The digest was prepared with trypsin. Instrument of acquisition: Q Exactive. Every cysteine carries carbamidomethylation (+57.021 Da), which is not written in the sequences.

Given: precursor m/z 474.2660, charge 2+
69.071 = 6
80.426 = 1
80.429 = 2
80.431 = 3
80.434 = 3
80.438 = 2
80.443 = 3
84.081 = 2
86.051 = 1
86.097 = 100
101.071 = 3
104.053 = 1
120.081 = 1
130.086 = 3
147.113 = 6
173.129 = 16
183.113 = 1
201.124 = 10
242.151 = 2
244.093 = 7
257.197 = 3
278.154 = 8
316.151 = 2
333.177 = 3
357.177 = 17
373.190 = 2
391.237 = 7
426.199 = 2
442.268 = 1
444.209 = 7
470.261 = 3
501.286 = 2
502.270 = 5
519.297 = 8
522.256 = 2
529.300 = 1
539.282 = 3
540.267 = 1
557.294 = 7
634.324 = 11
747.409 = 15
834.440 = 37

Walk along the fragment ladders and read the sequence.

Since the precursor at m/z 474.2660 has charge 2+, its neutral mass is 946.517 Da.

y ladder from the C-terminus, baseline water + proton = 19.018:
y1 147.113: +128.095 = K
y2 278.154: +131.041 = M
y3 391.237: +113.083 = L/I
y4 519.297: +128.060 = Q
y5 634.324: +115.027 = D
y6 747.409: +113.085 = L/I
y7 834.440: +87.031 = S
Spacing between the final y ion and MH+: 113.08 = L/I

The b ladder begins at 1.007 (a proton) and is read from the N-terminus:
b2 201.124: +200.117 = a gap, perhaps L/I + S, or T + V
b? 557.294: +356.170 = residues not identified by this step
Remainder from the last b ion to MH+ minus water: 372.22 = residues not identified by this step

The spectrum matches ISLDQLMK, whose calculated mass is 946.516 Da. The mass differences alone cannot distinguish L from I.

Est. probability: 99%
Fragment assignments:
ion	m/z
Imm-L/I	86.097
y7	834.440
internal LDQ	357.177
a2	173.129
y6	747.409
y5	634.324
b2	201.124
y2	278.154
y4	519.297
internal DQ	244.093
b5	557.294
y3	391.237
internal SLDQ	444.209
y1	147.113
y4-NH3	502.270
internal LDQL	470.261
Imm-Q	101.071
y1-NH3	130.086
b5-H2O	539.282
internal SLD	316.151
y4-H2O	501.286
Imm-K-NH3	84.081
internal QL	242.151
internal QLM	373.190
b2-H2O	183.113
Imm-M	104.053
a5	529.300
b5-NH3	540.267